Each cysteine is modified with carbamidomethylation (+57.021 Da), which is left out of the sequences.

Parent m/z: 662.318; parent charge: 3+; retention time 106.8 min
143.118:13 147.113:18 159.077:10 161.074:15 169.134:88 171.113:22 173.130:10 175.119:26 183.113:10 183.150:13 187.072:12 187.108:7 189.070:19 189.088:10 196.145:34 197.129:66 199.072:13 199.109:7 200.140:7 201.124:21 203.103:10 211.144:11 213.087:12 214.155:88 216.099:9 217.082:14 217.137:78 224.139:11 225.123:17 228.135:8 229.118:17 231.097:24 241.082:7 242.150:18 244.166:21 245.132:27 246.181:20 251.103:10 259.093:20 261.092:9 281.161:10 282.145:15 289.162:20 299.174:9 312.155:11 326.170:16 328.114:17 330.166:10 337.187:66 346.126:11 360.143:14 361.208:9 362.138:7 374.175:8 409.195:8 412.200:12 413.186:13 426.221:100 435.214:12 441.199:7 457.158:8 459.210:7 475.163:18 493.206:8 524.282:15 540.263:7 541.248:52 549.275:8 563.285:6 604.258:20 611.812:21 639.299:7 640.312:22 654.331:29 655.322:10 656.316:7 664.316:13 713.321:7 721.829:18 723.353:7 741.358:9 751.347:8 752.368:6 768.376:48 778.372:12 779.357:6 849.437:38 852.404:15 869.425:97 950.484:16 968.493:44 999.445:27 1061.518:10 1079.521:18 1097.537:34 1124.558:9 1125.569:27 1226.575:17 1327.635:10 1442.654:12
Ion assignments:
y1: 175.119
y2: 289.162
y3: 426.221
y4: 541.248
y5: 654.331
y6: 768.376
y7: 869.425
y7(2+): 435.214
y8: 968.493
y9: 1097.537
y9(2+): 549.275
y10: 1226.575
y11: 1327.635
y11(2+): 664.316
y12: 1442.654
y12(2+): 721.829
y13(2+): 778.372
b2: 242.150
b3: 299.174
y3-17: 409.195
y6-17: 751.347
y7-17: 852.404
y8-18: 950.484
y9-18: 1079.521
y9-18(2+): 540.263
y12-17(2+): 713.321
b2-18: 224.139
b2-17: 225.123
b3-18: 281.161
b3-17: 282.145
b4-18: 412.200
b4-17: 413.186
b6-18: 640.312
b7-18: 741.358
b9-18: 999.445
a2: 214.155
prec-18(3+): 656.316
internal-IG-28: 143.118
internal-GM-28: 161.074
internal-IG: 171.113
internal-VT-28: 173.130
internal-VT-18: 183.113
internal-GM: 189.070
internal-DT-28: 189.088
internal-DT-18: 199.072
internal-NL-28: 200.140
internal-VT: 201.124
internal-TE-28: 203.103
internal-TE-18: 213.087
internal-TN: 216.099
internal-DT: 217.082
internal-MI-28: 217.137
internal-NL: 228.135
internal-ID: 229.118
internal-TE: 231.097
internal-EE-18: 241.082
internal-MI: 245.132
internal-EE: 259.093
internal-IDT-18: 312.155
internal-DTE-18: 328.114
internal-IDT: 330.166
internal-DTE: 346.126
internal-TEE: 360.143
internal-IDTE: 459.210
Putative IDs: {"QIGMIDTEEVTNLDHNR": "99%"}
Explained intensity: 67%
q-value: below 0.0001
Protein match: Cation-transporting P-type ATPase N-terminal domain-containing protein (catp-3, O16331)
Organism: Caenorhabditis elegans
Precursor neutral mass: 1983.932 Da
Residues the ladder does not order: Q1-I2

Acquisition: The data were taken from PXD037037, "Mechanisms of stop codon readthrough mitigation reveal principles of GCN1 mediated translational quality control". Species in the dataset: Caenorhabditis elegans and Homo sapiens. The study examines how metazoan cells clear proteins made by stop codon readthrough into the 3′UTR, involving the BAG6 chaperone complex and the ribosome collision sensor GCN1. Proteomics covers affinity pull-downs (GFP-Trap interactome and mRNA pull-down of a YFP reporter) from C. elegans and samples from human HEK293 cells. The protease here was trypsin. Fragmentation by HCD; spectra measured on Q Exactive HF.